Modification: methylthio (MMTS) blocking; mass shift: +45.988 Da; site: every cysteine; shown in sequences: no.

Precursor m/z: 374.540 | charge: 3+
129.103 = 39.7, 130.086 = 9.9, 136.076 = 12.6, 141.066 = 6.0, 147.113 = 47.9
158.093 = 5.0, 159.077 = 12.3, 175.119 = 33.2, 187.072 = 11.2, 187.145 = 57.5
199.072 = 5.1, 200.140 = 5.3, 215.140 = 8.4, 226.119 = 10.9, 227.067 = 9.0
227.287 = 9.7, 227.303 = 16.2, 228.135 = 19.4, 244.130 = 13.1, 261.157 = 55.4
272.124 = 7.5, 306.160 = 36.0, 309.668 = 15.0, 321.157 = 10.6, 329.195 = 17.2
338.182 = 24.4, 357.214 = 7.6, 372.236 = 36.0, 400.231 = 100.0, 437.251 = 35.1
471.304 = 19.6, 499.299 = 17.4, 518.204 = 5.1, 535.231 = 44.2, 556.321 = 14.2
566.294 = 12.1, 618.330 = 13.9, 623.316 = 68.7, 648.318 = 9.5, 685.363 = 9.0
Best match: RTAAVGEVYR (confidence 0.99)
PTMs: none
Formula: C48H80N16O15
Theoretical neutral mass: 1120.5989 Da
Backbone bonds with an ion: 7 of 9
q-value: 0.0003
Neutral mass: 1120.598 Da
Order taken from the database: R1-A3
Marked peaks:
b4 400.23
y5 623.32
a4 372.24
y3 437.25
y1 175.12
y2 338.18
a5 471.30
int. AVG 228.14
b5 499.30
b3 329.20
b6 556.32
int. TAA 244.13
Imm-Y 136.08
int. GE-CO 159.08
y4 566.29
int. GE 187.07
int. TAA-H2O 226.12
y2-NH3 321.16
b7 685.36
y1-NH3 158.09

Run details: This one is from Arabidopsis thaliana. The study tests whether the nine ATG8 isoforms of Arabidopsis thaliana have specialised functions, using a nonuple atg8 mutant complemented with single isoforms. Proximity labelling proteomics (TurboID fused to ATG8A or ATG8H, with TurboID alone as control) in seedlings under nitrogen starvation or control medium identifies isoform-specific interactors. Recorded for this sample: strain: Col-0; material: seedlings, 7-day-old; extract: streptavidin pull-down of biotinylated proteins, on-bead trypsin digest. Protein cleavage by trypsin. Run on Orbitrap Exploris 480, fragmented with HCD.